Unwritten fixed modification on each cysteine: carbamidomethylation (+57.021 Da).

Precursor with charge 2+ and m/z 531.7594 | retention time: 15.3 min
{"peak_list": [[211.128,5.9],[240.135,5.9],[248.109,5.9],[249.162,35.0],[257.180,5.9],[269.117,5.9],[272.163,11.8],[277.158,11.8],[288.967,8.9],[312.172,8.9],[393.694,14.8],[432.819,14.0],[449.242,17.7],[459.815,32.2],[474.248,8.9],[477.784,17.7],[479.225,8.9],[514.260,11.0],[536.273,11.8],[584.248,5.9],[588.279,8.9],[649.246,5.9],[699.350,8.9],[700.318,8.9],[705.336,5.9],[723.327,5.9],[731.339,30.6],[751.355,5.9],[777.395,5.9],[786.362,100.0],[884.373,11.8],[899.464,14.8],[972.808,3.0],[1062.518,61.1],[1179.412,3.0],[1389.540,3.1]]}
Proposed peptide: YISYSHHR 99%
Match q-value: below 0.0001; Precursor neutral mass: 1061.504 Da; Residues whose order the peaks leave open: H7-R8
Fragment ions:
m/z 249.16: a2+
m/z 277.16: b2+
m/z 312.17: y2+
m/z 393.69: y6++
m/z 449.24: y3+
m/z 536.27: y4+
m/z 699.35: y5+
m/z 751.36: b6+
m/z 786.36: y6+
m/z 899.46: y7+
m/z 1062.52: precursor+

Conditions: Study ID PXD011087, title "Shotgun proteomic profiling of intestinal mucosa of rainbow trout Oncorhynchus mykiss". The sample material stems from Oncorhynchus mykiss. Recorded for this sample: material: posterior intestinal mucosa; treatment: mock exposure (sterile tryptic soya broth); time: 3 days post exposure; extract: FASP tryptic digest. Proteins were digested with trypsin. MS/MS acquired on TripleTOF 5600.